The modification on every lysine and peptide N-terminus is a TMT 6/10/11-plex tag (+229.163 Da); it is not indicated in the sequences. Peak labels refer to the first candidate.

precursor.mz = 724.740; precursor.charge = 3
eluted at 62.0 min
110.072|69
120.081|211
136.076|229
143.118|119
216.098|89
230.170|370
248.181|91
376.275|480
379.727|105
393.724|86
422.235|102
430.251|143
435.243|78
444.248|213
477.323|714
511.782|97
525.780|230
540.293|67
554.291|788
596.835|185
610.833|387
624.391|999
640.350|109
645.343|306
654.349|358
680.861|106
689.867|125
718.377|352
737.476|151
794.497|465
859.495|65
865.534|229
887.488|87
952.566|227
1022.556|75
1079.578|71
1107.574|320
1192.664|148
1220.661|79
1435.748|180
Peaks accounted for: y1 at 376.275, y2 at 477.323, y3 at 624.391, y4 at 737.476, y5 at 794.497, y6 at 865.534, y7 at 952.566, b5²⁺ at 393.724, b6 at 887.488, b6²⁺ at 444.248, b7²⁺ at 525.780, b8 at 1107.574, b8²⁺ at 554.291, b9 at 1220.661, b9²⁺ at 610.833, b10²⁺ at 654.349, b11²⁺ at 689.867, b12 at 1435.748, b12²⁺ at 718.377, b6-H2O²⁺ at 435.243, b10-H2O²⁺ at 645.343, b11-H2O²⁺ at 680.861, a6 at 859.495, a8 at 1079.578, a9 at 1192.664, internal NT at 216.098, immonium F at 120.081, immonium Y at 136.076, intact tag at 230.170
Match: RANNTTYGLSAGIFTK
Est. probability: 99%
Elemental formula: C91[13C]8H160N24[15N]2O28
Monoisotopic mass: 2171.2104 Da
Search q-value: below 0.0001
Protein match: aldehyde dehydrogenase (NAD(+)) (ALDH1A1, A0A3Q2KZJ6)
Protein positions: 467-482
Measured neutral mass: 2171.198 Da
Order not fixed by the main ion series: R1-T5

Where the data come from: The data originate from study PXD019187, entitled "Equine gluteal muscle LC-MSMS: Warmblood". The sample was prepared from Equus caballus. Recorded for this sample: strain: Warmblood; material: gluteus medius muscle; mixed groups: myofibrillar myopathy and control horses in one TMT10 set; extract: RIPA buffer protein extract, tryptic peptides. Protein digestion was performed with trypsin. The mass spectrometer was Q Exactive HF.